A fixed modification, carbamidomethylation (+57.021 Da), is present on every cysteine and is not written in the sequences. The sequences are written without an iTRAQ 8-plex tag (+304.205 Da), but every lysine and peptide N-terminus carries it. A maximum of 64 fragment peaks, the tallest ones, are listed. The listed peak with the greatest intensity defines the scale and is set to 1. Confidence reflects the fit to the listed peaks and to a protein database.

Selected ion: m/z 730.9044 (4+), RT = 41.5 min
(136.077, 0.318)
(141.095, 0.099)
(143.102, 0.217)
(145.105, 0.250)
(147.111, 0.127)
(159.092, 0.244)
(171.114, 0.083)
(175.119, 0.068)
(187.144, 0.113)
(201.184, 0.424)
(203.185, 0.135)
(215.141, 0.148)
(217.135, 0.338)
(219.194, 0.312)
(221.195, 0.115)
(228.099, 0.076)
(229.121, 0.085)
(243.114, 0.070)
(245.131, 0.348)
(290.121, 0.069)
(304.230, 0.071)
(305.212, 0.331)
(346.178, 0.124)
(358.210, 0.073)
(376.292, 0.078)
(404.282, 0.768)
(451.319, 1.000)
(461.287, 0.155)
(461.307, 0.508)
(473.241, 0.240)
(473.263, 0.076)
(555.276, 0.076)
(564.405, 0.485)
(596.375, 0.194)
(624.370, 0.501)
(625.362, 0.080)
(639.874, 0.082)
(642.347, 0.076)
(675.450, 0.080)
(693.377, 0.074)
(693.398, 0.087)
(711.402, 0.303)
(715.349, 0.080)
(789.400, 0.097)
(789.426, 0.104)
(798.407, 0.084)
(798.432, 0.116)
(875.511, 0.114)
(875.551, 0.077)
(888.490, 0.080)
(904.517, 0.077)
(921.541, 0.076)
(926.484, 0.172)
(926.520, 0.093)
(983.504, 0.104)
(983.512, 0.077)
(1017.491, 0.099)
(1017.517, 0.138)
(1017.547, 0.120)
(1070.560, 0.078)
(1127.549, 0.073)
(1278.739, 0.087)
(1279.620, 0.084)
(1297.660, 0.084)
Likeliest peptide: VGYSSQGSGSTLITPFLDNQLK (almost certain, 99%)
Error: +2.8 ppm
Explained intensity: 59%
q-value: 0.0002
Neutral mass: 2919.588 Da
Residues the ladder does not order: G9-T14, P15-L17, D18-Q20
Labelled peaks:
y1 451.319
b1 404.282
b2 461.307
b3 624.370
y2 564.405
internal PF 245.131
internal PF-CO 217.135
intact tag 305.212
Y immonium 136.077
b4 711.402
internal PFLD 473.241
a3 596.375
b6 926.484
internal TL 215.141
internal TPF 346.178
b5 798.432
internal TL-CO 187.144
y8 1278.739
internal LD 229.121
y8++ 639.874
a1 376.292
b8 1070.560
y5-NH3 904.517
b7 983.512
y5 921.541

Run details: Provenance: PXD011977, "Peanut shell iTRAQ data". The origin of the sample is Arachis hypogaea. Sample conditions: run type: fraction series; material: shell; extract: high-pH reversed-phase peptide fraction; itraq channels: mixed treatment conditions. The protease here was trypsin. Analysis was carried out on TripleTOF 5600.